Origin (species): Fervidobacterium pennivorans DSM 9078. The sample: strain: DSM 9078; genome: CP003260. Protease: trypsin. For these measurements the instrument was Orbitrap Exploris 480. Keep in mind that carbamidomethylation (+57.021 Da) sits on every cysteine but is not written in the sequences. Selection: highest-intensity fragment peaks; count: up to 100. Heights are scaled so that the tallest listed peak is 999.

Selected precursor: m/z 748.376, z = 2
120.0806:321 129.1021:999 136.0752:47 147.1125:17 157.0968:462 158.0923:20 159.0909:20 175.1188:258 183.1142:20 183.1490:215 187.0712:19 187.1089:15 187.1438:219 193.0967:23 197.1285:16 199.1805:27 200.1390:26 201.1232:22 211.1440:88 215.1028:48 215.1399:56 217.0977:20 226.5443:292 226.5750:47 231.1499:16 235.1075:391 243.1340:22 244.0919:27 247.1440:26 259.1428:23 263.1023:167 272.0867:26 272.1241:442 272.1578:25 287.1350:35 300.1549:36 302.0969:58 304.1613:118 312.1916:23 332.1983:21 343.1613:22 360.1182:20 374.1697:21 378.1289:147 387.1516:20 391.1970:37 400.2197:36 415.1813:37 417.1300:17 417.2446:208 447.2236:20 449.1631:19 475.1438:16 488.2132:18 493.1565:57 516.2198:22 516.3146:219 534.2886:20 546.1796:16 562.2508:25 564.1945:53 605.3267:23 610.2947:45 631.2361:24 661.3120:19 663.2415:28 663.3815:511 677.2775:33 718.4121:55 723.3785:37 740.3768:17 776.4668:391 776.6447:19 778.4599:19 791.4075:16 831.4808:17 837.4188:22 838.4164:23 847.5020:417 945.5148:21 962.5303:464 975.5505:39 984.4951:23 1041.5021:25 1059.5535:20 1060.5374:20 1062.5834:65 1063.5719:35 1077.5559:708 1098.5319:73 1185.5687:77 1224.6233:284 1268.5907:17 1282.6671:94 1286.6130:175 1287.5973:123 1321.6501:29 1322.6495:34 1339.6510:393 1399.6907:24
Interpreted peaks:
175.12  y1
304.16  y2
417.24  y3
516.31  y4
663.38  y5
776.47  y6
847.50  y7
962.53  y8
1077.56  y9
1224.62  y10
1339.65  y11
157.10  b2
272.12  b3
158.09  y1-NH3
287.14  y2-NH3
400.22  y3-NH3
1059.55  y9-H2O
1060.54  y9-NH3
631.24  b6-H2O
129.10  a2
187.07  internal-DA
187.11  internal-VD-CO
215.10  internal-VD
235.11  internal-DF-CO
243.13  internal-IE
247.14  internal-FV
263.10  internal-DF
300.15  internal-DAL
302.10  internal-DDA
332.20  internal-ALF
378.13  internal-DFD
415.18  internal-DDAL
447.22  internal-DALF
449.16  internal-FDDA
493.16  internal-DFDD
120.08  imm(F)
Interpretation: GVDFDDALFVIER [99%]
PTMs: none; Elemental formula: C68H102N16O22; Calculated monoisotopic mass: 1494.7355 Da; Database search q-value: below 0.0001; Neutral mass: 1494.737 Da; Residues whose order the peaks leave open: G1-V2
Likely interfering peptide: TIGYSGSILATQSAK, 2+, precursor 748.90. Ions: y1 147.11, b2 215.14, b3 272.16, y5 534.29, y6 605.33, y7 718.41, y10 975.55, y11 1062.58, y13 1282.67